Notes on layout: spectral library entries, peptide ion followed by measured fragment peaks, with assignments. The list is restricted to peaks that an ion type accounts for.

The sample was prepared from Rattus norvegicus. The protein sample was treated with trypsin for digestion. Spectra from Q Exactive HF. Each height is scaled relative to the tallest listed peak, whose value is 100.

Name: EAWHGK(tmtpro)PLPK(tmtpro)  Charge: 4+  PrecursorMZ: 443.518
-----
110.071; 18 "H immonium"
159.092; 12 "W immonium"
195.088; 4 "int. HG"
305.214; 22 "whole tag"
324.146; 4 "int. WH"
451.320; 44 "y1"
462.336; 3 "int. GK(tmtpro)-28"
490.331; 14 "int. GK(tmtpro)"
506.215; 9 "b4-18"
548.373; 100 "y2"
563.236; 14 "b5-18"
581.243; 4 "b5"
627.390; 16 "int. HGK(tmtpro)"
700.468; 5 "int. GK(tmtpro)PL"
813.469; 6 "int. WHGK(tmtpro)"
985.554; 6 "a6"
995.538; 78 "b6-18"
1013.548; 31 "b6"
1092.591; 4 "b7-18"
1110.602; 4 "b7"
1195.691; 4 "a8"
1205.675; 3 "b8-18"
1223.687; 4 "b8"
-----
ID confidence: high, 99%

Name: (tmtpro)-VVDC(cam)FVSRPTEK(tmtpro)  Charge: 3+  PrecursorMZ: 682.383
-----
120.081; 5 "F immonium"
305.214; 5 "whole tag"
404.283; 9 "b1"
451.320; 8 "y1"
618.378; 8 "b3"
778.407; 5 "b4"
778.462; 15 "y4"
925.478; 5 "b5"
1267.675; 5 "b8"
1427.763; 17 "y9"
1542.789; 5 "y10"
1641.859; 10 "y11"
2045.135; 100 "parent"
-----
ID confidence: high, 99%

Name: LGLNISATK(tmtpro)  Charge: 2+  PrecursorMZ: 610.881
-----
143.118; 6 "a2"
171.113; 10 "b2"
200.139; 18 "int. LN-28"
228.134; 20 "int. LN"
284.197; 8 "b3"
285.156; 17 "int. GLN"
305.214; 8 "whole tag"
370.245; 7 "a4"
381.213; 5 "b4-17"
398.240; 23 "b4"
451.320; 29 "y1"
483.329; 6 "a5"
511.323; 5 "b5"
552.368; 38 "y2"
623.405; 34 "y3"
692.426; 9 "y4-18"
710.437; 100 "y4"
823.521; 17 "y5"
937.563; 6 "y6"
-----
ID confidence: high, 99%

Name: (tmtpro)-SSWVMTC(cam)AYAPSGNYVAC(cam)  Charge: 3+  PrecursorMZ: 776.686
-----
136.076; 46 "Y immonium"
159.092; 8 "W immonium"
179.049; 57 "y1"
250.086; 33 "y2"
305.215; 13 "whole tag"
356.157; 17 "int. PSGN"
479.279; 7 "b2"
519.221; 19 "int. PSGNY"
618.288; 8 "int. PSGNYV"
637.363; 7 "a3"
665.358; 45 "b3"
764.427; 100 "b4"
895.467; 41 "b5"
978.504; 17 "b6-18"
996.516; 20 "b6"
1156.546; 10 "b7"
1227.584; 20 "b8"
1461.682; 9 "b10"
-----
ID confidence: high, 99%